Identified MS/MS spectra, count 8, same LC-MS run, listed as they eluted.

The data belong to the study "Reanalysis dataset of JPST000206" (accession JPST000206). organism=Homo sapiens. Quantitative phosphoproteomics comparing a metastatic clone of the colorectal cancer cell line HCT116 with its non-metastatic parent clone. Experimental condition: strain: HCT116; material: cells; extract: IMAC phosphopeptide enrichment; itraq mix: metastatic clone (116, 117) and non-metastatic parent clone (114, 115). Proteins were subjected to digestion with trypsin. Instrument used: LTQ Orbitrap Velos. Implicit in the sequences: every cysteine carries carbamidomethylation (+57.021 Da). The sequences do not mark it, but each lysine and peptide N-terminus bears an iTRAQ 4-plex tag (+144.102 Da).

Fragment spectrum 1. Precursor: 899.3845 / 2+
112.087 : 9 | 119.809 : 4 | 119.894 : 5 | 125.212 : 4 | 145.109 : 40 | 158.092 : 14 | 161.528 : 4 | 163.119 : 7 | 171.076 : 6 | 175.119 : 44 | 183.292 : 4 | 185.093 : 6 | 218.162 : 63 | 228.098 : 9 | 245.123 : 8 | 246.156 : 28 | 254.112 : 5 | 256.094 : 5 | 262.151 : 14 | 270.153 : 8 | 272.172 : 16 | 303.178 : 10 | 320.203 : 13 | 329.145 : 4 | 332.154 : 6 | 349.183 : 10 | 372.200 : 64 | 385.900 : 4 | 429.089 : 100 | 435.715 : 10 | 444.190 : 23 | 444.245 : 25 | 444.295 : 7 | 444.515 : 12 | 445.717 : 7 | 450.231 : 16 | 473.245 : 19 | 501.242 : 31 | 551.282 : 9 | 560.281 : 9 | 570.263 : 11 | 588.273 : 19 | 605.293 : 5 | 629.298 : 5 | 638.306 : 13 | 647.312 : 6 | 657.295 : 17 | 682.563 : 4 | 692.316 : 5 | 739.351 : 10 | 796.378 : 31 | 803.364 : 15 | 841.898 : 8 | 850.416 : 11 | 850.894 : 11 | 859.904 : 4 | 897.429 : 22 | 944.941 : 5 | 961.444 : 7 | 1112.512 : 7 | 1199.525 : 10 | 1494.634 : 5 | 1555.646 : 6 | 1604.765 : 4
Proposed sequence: TGS[Phospho]ESSQTGTSTTSSR
Confidence: 90%
Alternative assignments: TGSES[Phospho]SQTGTSTTSSR 5%
Too few site-determining ions to place the modification firmly.
Elemental formula: C62[13C]3H113N21[15N]O35P | Monoisotopic mass: 1796.7547 Da | Precursor error: -0.2 ppm | Order taken from the database: S3-S5, S6-Q7
Labelled peaks under the best match: 112.087 R-NH3 immonium, 145.109 cleaved tag, 158.092 y1-NH3, 175.119 y1, 218.162 a1, 245.123 y2-NH3, 246.156 b1, 262.151 y2, 303.178 b2, 332.154 y3-NH3, 349.183 y3, 372.200 b3-H3PO4, 450.231 y4, 501.242 b4-H3PO4, 551.282 y5, 588.273 b5-H3PO4, 638.306 y6, 739.351 y7, 796.378 y8, 803.364 b7-H3PO4, 897.429 y9, 961.444 b9-H3PO4, 1112.512 y11

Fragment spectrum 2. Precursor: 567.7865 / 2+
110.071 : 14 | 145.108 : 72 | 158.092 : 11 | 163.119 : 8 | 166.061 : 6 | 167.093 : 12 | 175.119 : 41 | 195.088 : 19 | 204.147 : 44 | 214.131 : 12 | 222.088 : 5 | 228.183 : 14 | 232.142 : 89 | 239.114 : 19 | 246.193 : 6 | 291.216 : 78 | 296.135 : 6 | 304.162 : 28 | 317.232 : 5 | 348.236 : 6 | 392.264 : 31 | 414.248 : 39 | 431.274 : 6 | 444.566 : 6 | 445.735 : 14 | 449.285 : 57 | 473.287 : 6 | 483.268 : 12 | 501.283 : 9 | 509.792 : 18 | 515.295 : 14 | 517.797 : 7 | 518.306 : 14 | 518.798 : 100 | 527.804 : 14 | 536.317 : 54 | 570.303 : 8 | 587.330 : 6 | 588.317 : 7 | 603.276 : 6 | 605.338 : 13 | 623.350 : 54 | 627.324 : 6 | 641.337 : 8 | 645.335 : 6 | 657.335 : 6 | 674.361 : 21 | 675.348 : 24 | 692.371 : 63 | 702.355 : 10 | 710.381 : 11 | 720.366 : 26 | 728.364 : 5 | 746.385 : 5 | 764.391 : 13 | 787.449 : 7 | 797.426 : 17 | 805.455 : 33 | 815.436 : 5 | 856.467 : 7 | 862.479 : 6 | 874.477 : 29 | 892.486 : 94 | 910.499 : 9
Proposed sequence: SLS[Phospho]SSGTK
Confidence: 90%
Alternative assignments: SLSS[Phospho]SGTK 5%
Too few site-determining ions to place the modification firmly.
Elemental formula: C38[13C]6H80N11[15N]2O19P | Monoisotopic mass: 1133.5573 Da | Precursor error: +1.0 ppm | Order taken from the database: L2-S3
Labelled peaks under the best match: 204.147 a1, 232.142 b1, 291.216 y1, 317.232 a2, 392.264 y2, 414.248 b3-H3PO4, 431.274 y3-H2O, 449.285 y3, 501.283 b4-H3PO4, 518.306 y4-H2O, 518.798 prec-H3PO4²⁺, 536.317 y4, 588.317 b5-H3PO4, 605.338 y5-H2O, 623.350 y5, 645.335 b6-H3PO4, 692.371 y6-H3PO4, 746.385 b7-H3PO4, 805.455 y7-H3PO4

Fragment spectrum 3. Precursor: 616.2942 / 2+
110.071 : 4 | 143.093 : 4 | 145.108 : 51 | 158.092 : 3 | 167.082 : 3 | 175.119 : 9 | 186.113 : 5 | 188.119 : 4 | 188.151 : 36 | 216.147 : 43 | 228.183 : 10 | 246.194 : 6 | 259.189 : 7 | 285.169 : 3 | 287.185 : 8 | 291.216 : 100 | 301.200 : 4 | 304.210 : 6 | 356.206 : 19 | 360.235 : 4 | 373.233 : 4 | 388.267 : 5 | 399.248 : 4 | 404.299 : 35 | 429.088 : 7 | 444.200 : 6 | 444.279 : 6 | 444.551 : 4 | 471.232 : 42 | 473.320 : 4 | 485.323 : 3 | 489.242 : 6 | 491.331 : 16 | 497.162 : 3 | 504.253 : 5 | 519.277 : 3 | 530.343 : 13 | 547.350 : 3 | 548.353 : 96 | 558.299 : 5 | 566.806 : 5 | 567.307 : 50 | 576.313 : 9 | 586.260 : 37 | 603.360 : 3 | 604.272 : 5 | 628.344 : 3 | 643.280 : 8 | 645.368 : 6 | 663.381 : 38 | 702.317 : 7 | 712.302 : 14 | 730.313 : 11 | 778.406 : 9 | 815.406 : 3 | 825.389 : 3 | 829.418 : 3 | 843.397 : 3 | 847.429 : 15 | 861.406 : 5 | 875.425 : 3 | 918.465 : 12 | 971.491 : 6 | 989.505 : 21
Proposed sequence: AAS[Phospho]DDGSLK
Confidence: 99%
Elemental formula: C42[13C]6H83N12[15N]2O21P | Monoisotopic mass: 1230.5737 Da | Precursor error: +0.1 ppm | Order taken from the database: none
Labelled peaks: 145.108 cleaved tag, 188.151 a1, 216.147 b1, 259.189 a2, 287.185 b2, 291.216 y1, 356.206 b3-H3PO4, 404.299 y2, 471.232 b4-H3PO4, 473.320 y3-H2O, 491.331 y3, 530.343 y4-H2O, 548.353 y4, 567.307 prec-H3PO4²⁺, 586.260 b5-H3PO4, 643.280 b6-H3PO4, 645.368 y5-H2O, 663.381 y5, 730.313 b7-H3PO4, 778.406 y6, 843.397 b8-H3PO4, 847.429 y7-H3PO4, 918.465 y8-H3PO4

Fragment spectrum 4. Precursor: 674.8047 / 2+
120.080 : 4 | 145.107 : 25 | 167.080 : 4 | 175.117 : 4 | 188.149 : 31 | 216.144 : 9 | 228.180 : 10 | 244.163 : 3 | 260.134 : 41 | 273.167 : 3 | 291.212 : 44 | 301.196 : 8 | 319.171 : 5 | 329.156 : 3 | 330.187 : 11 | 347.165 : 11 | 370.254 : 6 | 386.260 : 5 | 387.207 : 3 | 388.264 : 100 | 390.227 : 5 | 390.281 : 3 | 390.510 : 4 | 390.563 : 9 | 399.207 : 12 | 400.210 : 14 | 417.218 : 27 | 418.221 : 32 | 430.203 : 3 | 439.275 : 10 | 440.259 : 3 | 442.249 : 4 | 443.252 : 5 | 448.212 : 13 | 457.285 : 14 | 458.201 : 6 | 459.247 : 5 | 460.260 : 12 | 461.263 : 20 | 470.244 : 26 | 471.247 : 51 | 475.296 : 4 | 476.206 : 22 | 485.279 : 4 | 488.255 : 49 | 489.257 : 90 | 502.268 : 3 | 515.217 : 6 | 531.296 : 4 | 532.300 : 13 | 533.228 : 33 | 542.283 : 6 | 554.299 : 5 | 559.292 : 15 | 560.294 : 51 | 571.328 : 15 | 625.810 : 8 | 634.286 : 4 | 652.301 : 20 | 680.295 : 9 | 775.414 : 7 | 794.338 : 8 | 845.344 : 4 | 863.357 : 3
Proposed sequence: DSEGFNS[Phospho]PK
Confidence: 99%
Elemental formula: C49[13C]6H86N13[15N]2O22P | Monoisotopic mass: 1347.5951 Da | Precursor error: -0.2 ppm | Order taken from the database: none
Labelled peaks: 120.080 F immonium, 145.107 cleaved tag, 260.134 b1, 291.212 y1, 319.171 a2, 329.156 b2-H2O, 347.165 b2, 370.254 y2-H2O, 388.264 y2, 448.212 a3, 457.285 y3-H3PO4, 458.201 b3-H2O, 476.206 b3, 515.217 b4-H2O, 533.228 b4, 571.328 y4-H3PO4, 625.810 prec-H3PO4²⁺, 652.301 a5, 680.295 b5, 775.414 y6-H3PO4, 794.338 b6, 863.357 b7-H3PO4

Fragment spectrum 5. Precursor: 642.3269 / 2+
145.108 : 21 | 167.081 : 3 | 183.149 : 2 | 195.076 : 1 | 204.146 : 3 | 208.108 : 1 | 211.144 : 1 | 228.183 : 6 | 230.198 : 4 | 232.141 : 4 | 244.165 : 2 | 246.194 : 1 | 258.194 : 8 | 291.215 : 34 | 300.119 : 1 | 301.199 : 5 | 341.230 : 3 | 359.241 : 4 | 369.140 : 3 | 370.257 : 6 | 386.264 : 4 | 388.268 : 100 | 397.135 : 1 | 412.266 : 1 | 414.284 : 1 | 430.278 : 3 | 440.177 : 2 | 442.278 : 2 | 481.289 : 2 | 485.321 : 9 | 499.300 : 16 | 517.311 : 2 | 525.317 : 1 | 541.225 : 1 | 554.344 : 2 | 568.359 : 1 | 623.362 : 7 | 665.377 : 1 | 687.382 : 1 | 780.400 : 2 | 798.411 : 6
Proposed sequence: LTAS[Phospho]PSDPK
Confidence: 95%
Elemental formula: C47[13C]6H91N12[15N]2O20P | Monoisotopic mass: 1282.6414 Da | Precursor error: -1.7 ppm | Order taken from the database: P5-D7
Labelled peaks: 145.108 cleaved tag, 230.198 a1, 258.194 b1, 291.215 y1, 300.119 int(PSD), 341.230 b2-H2O, 359.241 b2, 370.257 y2-H2O, 388.268 y2, 412.266 b3-H2O, 430.278 b3, 499.300 b4-H3PO4, 687.382 y5, 798.411 b7-H3PO4

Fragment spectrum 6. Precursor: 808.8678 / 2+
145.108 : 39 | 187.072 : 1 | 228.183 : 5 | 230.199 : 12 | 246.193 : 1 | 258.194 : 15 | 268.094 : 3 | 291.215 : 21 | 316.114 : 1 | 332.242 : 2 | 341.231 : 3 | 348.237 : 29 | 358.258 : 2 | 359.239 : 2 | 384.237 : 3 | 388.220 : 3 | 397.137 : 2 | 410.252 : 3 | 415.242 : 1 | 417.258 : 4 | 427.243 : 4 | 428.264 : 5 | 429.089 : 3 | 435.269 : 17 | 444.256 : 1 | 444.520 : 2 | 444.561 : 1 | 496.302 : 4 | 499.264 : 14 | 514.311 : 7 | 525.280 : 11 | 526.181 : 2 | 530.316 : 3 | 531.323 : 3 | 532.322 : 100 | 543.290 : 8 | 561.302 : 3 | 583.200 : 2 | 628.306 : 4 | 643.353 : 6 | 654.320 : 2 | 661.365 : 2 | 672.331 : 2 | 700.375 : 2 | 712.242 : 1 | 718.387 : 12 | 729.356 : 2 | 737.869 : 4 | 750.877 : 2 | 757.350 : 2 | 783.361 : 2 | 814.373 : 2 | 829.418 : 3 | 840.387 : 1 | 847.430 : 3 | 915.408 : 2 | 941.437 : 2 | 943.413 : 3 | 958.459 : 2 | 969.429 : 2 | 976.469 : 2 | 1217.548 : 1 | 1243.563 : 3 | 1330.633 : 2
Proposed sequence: LTS[Phospho]DEEGEPSGK
Confidence: 95%
Elemental formula: C58[13C]6H106N15[15N]2O29P | Monoisotopic mass: 1615.7222 Da | Precursor error: -0.7 ppm | Order taken from the database: S3-D4
Labelled peaks: 145.108 cleaved tag, 187.072 int(EG), 230.199 a1, 258.194 b1, 291.215 y1, 316.114 int(EEG), 341.231 b2-H2O, 348.237 y2, 359.239 b2, 417.258 y3-H2O, 428.264 b3-H3PO4, 435.269 y3, 514.311 y4-H2O, 532.322 y4, 543.290 b4-H3PO4, 643.353 y5-H2O, 661.365 y5, 672.331 b5-H3PO4, 700.375 y6-H2O, 718.387 y6, 829.418 y7-H2O, 847.430 y7, 958.459 y8-H2O, 976.469 y8

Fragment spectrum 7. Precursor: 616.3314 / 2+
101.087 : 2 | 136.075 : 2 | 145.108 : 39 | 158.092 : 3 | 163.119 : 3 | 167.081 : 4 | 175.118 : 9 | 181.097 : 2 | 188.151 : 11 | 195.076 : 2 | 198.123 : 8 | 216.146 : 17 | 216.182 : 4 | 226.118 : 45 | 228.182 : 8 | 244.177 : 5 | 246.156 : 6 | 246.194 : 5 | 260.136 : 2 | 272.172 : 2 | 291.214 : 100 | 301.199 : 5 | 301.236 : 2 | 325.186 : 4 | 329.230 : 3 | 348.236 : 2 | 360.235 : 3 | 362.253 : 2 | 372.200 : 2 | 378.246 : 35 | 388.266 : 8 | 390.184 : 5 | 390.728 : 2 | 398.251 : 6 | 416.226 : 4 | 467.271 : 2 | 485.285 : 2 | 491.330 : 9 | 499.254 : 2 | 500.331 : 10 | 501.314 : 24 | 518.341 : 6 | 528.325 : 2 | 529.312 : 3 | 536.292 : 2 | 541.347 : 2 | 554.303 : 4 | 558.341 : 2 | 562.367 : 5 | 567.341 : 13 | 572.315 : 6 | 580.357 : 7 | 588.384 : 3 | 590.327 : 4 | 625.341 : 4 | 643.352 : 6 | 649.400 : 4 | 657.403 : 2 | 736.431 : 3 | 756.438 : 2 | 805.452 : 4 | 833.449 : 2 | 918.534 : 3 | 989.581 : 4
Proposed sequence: AIS[Phospho]SSAISK
Confidence: 98%
Elemental formula: C44[13C]6H91N12[15N]2O19P | Monoisotopic mass: 1230.6465 Da | Precursor error: +1.5 ppm | Order taken from the database: none
Labelled peaks: 145.108 cleaved tag, 188.151 a1, 216.146 b1, 291.214 y1, 301.236 a2, 329.230 b2, 360.235 y2-H2O, 378.246 y2, 398.251 b3-H3PO4, 485.285 b4-H3PO4, 491.330 y3, 562.367 y4, 567.341 prec-H3PO4²⁺, 572.315 b5-H3PO4, 643.352 b6-H3PO4, 649.400 y5, 736.431 y6, 756.438 b7-H3PO4, 805.452 y7-H3PO4, 918.534 y8-H3PO4

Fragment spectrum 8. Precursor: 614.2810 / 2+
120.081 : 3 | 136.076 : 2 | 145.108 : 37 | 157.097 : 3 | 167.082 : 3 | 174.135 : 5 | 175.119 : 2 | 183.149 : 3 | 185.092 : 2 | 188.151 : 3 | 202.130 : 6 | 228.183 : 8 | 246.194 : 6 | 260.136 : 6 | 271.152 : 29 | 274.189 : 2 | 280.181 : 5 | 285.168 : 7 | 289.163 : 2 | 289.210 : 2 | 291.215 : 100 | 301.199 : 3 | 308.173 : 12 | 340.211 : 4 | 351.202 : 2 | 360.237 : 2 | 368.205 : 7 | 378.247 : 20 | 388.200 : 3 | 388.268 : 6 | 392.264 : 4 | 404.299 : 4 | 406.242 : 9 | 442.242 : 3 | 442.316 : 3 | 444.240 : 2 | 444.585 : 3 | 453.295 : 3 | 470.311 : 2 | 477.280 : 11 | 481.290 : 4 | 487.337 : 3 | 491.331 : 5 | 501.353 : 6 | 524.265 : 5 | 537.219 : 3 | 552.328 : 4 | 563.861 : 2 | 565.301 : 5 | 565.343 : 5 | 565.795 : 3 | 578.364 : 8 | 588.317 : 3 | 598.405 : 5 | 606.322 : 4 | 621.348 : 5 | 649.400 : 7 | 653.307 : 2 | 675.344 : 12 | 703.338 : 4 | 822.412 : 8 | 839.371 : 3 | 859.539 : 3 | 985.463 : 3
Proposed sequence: YFS[Phospho]EADK
Confidence: 98%
Elemental formula: C47[13C]6H79N10[15N]2O19P | Monoisotopic mass: 1226.5464 Da | Precursor error: +0.8 ppm | Order taken from the database: F2-S3
Labelled peaks: 120.081 F immonium, 136.076 Y immonium, 145.108 cleaved tag, 274.189 y1-NH3, 280.181 a1, 291.215 y1, 308.173 b1, 406.242 y2, 477.280 y3, 524.265 b3-H3PO4, 588.317 y4-H2O, 606.322 y4, 653.307 b4-H3PO4, 675.344 y5-H3PO4, 822.412 y6-H3PO4, 839.371 b6-H3PO4